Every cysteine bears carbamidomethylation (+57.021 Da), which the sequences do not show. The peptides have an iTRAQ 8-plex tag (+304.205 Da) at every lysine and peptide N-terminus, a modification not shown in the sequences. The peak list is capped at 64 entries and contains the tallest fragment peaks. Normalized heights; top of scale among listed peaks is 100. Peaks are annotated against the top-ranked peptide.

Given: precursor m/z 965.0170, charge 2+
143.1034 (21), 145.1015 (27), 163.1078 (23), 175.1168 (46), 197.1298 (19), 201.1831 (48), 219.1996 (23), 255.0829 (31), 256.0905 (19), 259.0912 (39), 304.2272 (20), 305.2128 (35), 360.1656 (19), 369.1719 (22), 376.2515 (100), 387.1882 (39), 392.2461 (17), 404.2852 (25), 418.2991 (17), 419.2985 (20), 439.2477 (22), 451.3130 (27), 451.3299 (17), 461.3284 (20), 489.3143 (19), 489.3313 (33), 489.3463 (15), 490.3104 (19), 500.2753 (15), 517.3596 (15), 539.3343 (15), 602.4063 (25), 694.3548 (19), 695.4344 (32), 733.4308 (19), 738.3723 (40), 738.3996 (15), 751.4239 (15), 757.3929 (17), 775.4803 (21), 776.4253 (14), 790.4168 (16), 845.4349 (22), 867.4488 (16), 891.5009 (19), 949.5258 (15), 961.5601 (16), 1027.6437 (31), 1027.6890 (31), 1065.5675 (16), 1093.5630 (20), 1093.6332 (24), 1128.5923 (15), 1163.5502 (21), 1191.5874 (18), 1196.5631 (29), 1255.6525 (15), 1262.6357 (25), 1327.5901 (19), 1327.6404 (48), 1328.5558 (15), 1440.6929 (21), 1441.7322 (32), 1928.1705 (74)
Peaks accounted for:
y1	175.1168
whole tag	305.2128
b1	376.2515
a2	461.3284
b2	489.3313
b3	602.4063
y6	738.3723
b6	949.5258
y10	1196.5631
y11	1327.6404
y12	1440.6929
Proposed sequence: ALLMSEIESAYLER
Assignment confidence: very high, 99%
Mods: only the fixed ones | Chemical formula: C78[13C]7H141N20[15N]O27S | Monoisotopic mass: 1928.0232 Da | Error: -1.9 ppm | Matched intensity: 26% | Precursor neutral mass: 1928.019 Da | Order taken from the database: S5-E6, I7-E8, S9-E13

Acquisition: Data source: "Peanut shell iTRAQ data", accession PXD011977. Derived from Arachis hypogaea. The sample: run type: fraction series; material: shell; extract: high-pH reversed-phase peptide fraction; itraq channels: mixed treatment conditions. Enzyme used for proteolysis: trypsin. Source instrument: TripleTOF 5600.